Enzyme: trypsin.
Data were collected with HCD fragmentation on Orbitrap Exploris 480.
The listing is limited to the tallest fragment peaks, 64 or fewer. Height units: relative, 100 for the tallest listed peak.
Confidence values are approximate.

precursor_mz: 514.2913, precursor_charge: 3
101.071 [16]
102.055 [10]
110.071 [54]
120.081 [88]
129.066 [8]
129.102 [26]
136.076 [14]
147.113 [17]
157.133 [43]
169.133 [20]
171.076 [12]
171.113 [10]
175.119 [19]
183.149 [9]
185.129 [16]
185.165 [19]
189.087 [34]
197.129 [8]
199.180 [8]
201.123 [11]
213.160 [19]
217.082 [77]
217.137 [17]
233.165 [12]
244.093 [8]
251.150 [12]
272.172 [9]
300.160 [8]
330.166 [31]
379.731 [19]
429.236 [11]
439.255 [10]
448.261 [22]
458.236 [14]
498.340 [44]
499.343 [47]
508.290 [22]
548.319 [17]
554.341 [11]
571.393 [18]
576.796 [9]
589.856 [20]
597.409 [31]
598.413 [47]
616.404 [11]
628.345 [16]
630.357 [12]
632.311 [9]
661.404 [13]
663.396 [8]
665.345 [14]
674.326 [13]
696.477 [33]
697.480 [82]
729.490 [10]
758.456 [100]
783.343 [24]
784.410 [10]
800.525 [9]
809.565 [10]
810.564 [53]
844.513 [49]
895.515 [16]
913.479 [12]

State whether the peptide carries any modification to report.
None to report.

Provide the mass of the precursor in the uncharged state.
1539.852 Da [(m/z − 1.00728) × 3].

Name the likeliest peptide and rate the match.
QSFAVIHPLYLPR [99%]

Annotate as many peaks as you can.
y(6)+ 758.456
immonium F 120.081
immonium H 110.071
precursor-H2O+++ 508.290
y(7)++ 448.261
y(10)++ 589.856
y(6)++ 379.731
y(1)+ 175.119
y(4)+ 548.319
a(1)+ 101.071
b(6)-H2O+ 628.345
y(7)+ 895.515
immonium Y 136.076
y(5)+ 661.404
y(9)++ 554.341
y(2)+ 272.172
y(11)++ 663.396
Likely also present: SEIVVPLIR, charge 2, m/z 513.32; its peaks: b(2)+ 217.082, b(3)+ 330.166, b(4)+ 429.236, y(4)+ 498.340, y(5)+ 597.409, y(6)+ 696.477, y(7)+ 809.565